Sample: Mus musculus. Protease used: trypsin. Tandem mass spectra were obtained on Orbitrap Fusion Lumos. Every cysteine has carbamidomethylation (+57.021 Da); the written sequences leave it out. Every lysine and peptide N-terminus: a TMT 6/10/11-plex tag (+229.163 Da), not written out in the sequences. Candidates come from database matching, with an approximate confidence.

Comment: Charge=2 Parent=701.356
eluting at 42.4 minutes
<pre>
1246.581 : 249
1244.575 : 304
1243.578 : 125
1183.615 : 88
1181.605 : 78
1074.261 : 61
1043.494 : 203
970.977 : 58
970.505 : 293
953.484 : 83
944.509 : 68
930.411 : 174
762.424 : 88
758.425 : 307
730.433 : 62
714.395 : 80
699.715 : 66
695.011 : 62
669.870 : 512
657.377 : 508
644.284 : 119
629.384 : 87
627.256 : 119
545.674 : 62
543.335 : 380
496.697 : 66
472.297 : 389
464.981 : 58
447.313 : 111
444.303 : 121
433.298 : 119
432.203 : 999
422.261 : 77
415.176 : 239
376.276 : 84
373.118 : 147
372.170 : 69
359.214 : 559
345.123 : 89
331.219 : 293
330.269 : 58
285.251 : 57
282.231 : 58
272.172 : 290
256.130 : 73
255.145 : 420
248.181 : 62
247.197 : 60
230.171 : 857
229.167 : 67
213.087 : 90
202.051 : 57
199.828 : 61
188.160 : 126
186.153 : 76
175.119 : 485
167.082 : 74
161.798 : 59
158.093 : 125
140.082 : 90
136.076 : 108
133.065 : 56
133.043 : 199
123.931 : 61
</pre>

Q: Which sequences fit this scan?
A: ELANTPDCPR 0.99

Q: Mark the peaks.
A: {"133.043": "immonium C(cam)", "158.093": "y1-NH3", "175.119": "y1", "213.087": "internal-PD", "230.171": "cleaved tag", "255.145": "y2-NH3", "272.172": "y2", "331.219": "a1", "359.214": "b1", "373.118": "internal-PDC", "415.176": "y3-NH3", "432.203": "y3", "444.303": "a2", "472.297": "b2", "543.335": "b3", "627.256": "y5-NH3", "629.384": "a4", "644.284": "y5", "657.377": "b4", "730.433": "a5", "758.425": "b5", "930.411": "y8", "953.484": "b7-NH3", "970.505": "b7", "1043.494": "y9"}

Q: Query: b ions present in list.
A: b1, b2, b3, b4, b5 and b7.

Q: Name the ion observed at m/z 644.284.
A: The ion y5 gives the peak at m/z 644.284; it corresponds to the last 5 residues (PDCPR), charge 1+.

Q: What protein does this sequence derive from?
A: Phosphatidylinositol transfer protein beta isoform (Pitpnb, P53811), residues 180 to 189.